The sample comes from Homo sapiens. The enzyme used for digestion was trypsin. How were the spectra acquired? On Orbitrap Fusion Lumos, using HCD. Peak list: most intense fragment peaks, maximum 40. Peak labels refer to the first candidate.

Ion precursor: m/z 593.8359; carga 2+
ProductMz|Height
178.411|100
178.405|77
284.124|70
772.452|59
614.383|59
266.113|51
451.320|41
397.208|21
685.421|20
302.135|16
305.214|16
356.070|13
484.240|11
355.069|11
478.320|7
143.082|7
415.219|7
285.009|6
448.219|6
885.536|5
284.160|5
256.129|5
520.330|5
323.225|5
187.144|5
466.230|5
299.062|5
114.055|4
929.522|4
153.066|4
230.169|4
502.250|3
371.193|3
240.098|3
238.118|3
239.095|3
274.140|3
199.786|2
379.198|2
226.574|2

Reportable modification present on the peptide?
Yes, the peptide is modified: acetylation on the N-terminus and a TMTpro tag on K8.

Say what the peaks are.
114.055 (b1), 274.140 (a3), 284.124 (b3-H2O), 302.135 (b3), 305.214 (whole tag), 397.208 (b4-H2O), 415.219 (b4), 451.320 (y1), 484.240 (b5-H2O), 502.250 (b5), 614.383 (y2), 685.421 (y3), 772.452 (y4), 885.536 (y5)

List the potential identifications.
[Acetyl]-ASTISAYK[TMTpro] (prob. 0.99)